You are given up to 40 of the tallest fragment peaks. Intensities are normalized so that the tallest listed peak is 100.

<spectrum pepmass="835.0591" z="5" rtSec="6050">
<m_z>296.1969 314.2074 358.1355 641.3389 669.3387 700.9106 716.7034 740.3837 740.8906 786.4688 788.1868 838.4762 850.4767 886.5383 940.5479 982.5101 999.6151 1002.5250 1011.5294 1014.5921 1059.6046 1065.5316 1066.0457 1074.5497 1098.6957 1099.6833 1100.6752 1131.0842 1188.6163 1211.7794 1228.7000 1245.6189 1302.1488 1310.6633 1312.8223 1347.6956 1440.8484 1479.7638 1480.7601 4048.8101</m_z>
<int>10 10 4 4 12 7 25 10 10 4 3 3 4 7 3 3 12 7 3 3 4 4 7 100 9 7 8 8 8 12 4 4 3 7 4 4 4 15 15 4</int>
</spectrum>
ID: VLTISTLRLTITQLENNIPSSFLHPNWASHRANWIK
Reliability: probable
Close rivals: nothing close
Elemental formula: C190H300N54O52 | Theoretical neutral mass: 4170.2491 Da | Mass error: +2.4 ppm | Bonds covered: 8 of 35 | Taxon: Homo sapiens
What each peak is: y18^2 (1074.5497) | y18^3 (716.7034) | y12 (1479.7638) | y25^2 (1480.7601) | internal-PSSFLH (669.3387) | b11 (1211.7794) | b3-H2O (296.1969) | y12^2+i (740.8906) | y12^2 (740.3837) | b3 (314.2074) | b10 (1098.6957) | y19^2 (1131.0842) | y18-NH3^2 (1066.0457) | y18-H2O^2 (1065.5316) | internal-ENN (358.1355) | b12 (1312.8223) | y16^2 (982.5101)

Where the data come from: Species: Homo sapiens. The sample: strain: U2OS; treatment: untreated; time: 0 h; extract: His10-SUMO-2 conjugate purification (denaturing). For digestion, trypsin was used. These are HCD spectra.